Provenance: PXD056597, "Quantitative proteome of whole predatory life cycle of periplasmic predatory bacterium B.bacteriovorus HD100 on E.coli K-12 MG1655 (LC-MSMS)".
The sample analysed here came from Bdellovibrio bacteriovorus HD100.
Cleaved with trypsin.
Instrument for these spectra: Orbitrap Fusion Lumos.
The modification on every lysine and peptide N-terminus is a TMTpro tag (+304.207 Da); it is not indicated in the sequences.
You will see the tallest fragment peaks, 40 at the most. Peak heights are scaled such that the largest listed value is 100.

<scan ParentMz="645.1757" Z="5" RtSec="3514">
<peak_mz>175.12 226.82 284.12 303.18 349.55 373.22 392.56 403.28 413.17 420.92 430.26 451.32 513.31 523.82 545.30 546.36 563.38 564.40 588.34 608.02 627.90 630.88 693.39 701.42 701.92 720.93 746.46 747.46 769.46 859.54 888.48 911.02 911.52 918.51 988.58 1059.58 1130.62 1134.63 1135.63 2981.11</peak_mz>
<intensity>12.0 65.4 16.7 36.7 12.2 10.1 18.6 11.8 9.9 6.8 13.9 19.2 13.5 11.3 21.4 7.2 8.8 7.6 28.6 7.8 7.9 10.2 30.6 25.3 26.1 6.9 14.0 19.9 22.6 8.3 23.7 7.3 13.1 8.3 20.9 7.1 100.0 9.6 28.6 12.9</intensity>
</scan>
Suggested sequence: HKGDELIPGEPADEKELK (secure)
Molecular formula: C119[13C]28H241N27[15N]8O43
Monoisotopic mass: 3220.8450 Da
Bonds covered: 10 of 17
Organism: Bdellovibrio bacteriovorus
Order taken from the database: H1-D4, P8-E10, A12-D13, K15-E16
Labelled peaks: internal PGE at 284.12, b4+++ at 349.55, b5+++ at 392.56, internal EPAD at 413.17, b6+++ at 430.26, y1 at 451.32, y8+++ at 513.31, b4++ at 523.82, y4++ at 563.38, y2 at 564.40, b5++ at 588.34, y5++ at 627.90, b7++ at 701.42, b7++ M+1 at 701.92, y7++ at 720.93, y8++ at 769.46, y11++ at 911.02, y11++ M+1 at 911.52, b12-NH3++ at 918.51